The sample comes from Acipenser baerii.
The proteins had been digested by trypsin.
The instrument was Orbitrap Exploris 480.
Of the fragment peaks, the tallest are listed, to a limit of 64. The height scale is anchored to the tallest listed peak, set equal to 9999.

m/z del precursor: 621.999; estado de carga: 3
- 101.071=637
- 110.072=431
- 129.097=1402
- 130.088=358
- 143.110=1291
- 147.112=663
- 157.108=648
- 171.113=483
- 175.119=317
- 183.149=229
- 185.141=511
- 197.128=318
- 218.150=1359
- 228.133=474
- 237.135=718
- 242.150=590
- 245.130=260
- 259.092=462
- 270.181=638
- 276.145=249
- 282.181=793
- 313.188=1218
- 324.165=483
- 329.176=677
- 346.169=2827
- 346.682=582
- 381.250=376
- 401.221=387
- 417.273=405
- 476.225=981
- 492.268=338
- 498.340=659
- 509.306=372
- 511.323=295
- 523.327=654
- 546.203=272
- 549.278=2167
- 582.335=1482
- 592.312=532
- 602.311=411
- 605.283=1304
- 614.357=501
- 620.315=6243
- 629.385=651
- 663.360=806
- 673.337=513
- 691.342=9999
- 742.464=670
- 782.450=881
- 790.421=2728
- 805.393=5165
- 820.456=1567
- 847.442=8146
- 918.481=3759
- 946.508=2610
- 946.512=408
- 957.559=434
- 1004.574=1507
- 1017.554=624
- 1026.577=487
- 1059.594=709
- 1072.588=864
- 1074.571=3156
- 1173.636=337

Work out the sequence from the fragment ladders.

Converting the precursor at m/z 621.999 (3+) to neutral mass gives 1862.975 Da.

Series: y; read from: C-terminus; start: water plus a proton (19.018):
y1 147.112: +128.094 = K
y2 218.150: +71.038 = A
y ion 605.283: +387.133 = a stretch that the mass alone does not identify
y ion 805.393: +200.110 = a gap consistent with L/I + S, or T + V
y ion 918.481: +113.088 = L/I
y ion 1017.554: +99.073 = V
y ion 1074.571: +57.017 = G
y ion 1173.636: +99.065 = V
Delta mass, final y ion to intact peptide (MH+): 690.35 = a stretch that the mass alone does not identify

b series (read from the N-terminus; start 1.007, a proton):
b2 237.135: +236.128 = a gap consistent with H + V
b3 324.165: +87.030 = S
b ion 549.278: +225.113 = a gap consistent with P + Q
b ion 620.315: +71.037 = A
b ion 790.421: +170.106 = a gap consistent with A + V, or G + L/I
b ion 847.442: +57.021 = G
b ion 946.512: +99.070 = V
b ion 1059.594: +113.082 = L/I

From b 620.315, y 1173.636 and the neutral mass: 71.04 = A

These steps get as far as [236.128 Da]S[225.113 Da]AAVGVL[200.110 Da][387.133 Da]AK, leaving the gaps open. I and L are not distinguished.

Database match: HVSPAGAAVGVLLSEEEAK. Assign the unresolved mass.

- HV: calculated 236.127, observed 236.128
- PAG: calculated 225.111, observed 225.113
- LS: calculated 200.116, observed 200.110
- EEE: calculated 387.128, observed 387.133
Whole peptide: calculated 1862.974 Da, measured 1862.975.

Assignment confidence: confident
Interpreted peaks: y1 at 147.112, y2 at 218.150, y5 at 605.283, y7 at 805.393, y8 at 918.481, y9 at 1017.554, y10 at 1074.571, y11 at 1173.636, b2 at 237.135, b3 at 324.165, b6 at 549.278, b7 at 620.315, b9 at 790.421, b10 at 847.442, b11 at 946.512, b12 at 1059.594, y1-17 at 130.088, b7-18 at 602.311, b8-18 at 673.337, int(AV) at 171.113, int(AVG) at 228.133, int(AAV) at 242.150, int(EE) at 259.092, int(GVL) at 270.181, imm H at 110.072